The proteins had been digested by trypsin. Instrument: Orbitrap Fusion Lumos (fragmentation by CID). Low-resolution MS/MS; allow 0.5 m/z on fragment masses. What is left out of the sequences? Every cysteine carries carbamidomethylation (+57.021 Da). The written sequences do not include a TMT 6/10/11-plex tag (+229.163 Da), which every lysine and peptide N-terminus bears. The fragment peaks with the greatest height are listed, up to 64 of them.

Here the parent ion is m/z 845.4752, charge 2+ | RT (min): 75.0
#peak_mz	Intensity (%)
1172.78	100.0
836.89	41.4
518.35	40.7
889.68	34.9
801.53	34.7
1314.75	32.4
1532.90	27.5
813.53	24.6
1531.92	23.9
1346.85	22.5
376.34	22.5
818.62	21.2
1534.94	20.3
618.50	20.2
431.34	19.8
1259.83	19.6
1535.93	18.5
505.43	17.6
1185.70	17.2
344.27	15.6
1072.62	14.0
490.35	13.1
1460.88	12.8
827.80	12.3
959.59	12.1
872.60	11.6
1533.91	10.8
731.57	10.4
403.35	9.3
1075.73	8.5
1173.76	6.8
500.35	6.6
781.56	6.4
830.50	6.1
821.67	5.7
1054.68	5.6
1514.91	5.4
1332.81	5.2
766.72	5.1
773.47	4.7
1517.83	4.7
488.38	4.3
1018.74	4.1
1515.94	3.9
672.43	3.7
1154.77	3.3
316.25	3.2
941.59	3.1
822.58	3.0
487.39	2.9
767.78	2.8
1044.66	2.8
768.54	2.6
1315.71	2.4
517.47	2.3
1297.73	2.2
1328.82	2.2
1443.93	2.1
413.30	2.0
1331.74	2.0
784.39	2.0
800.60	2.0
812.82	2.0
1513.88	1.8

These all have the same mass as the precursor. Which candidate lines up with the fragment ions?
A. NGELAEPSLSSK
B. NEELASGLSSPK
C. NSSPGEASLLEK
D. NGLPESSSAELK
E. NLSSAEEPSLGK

C, which is NSSPGEASLLEK. Matched b and y fragment ions: 5 for A, 5 for B, 21 for C, 7 for D and 4 for E.

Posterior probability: 99%
Explained peaks:
m/z 1172.78: y9
m/z 836.89: p-H2O^2
m/z 518.35: b3
m/z 889.68: y6
m/z 801.53: b6
m/z 1314.75: b11
m/z 1346.85: y11
m/z 376.34: y1
m/z 818.62: y5
m/z 618.50: y3
m/z 431.34: b2
m/z 1259.83: y10
m/z 505.43: y2
m/z 1185.70: b10
m/z 344.27: b1
m/z 1072.62: b9
m/z 490.35: a3
m/z 959.59: b8
m/z 872.60: b7 or y6-NH3
m/z 731.57: y4
m/z 403.35: a2
m/z 1075.73: y8
m/z 1173.76: y9+i
m/z 500.35: b3-H2O
m/z 1054.68: b9-H2O
m/z 773.47: a6
m/z 488.38: y2-NH3
m/z 1018.74: y7
m/z 672.43: b5
m/z 1154.77: y9-H2O
m/z 316.25: a1
m/z 941.59: b8-H2O
m/z 487.39: y2-H2O
m/z 1044.66: a9
m/z 1315.71: b11+i
m/z 1297.73: b11-NH3
m/z 1328.82: y11-H2O
m/z 413.30: b2-H2O
m/z 784.39: b6-NH3
m/z 800.60: y5-H2O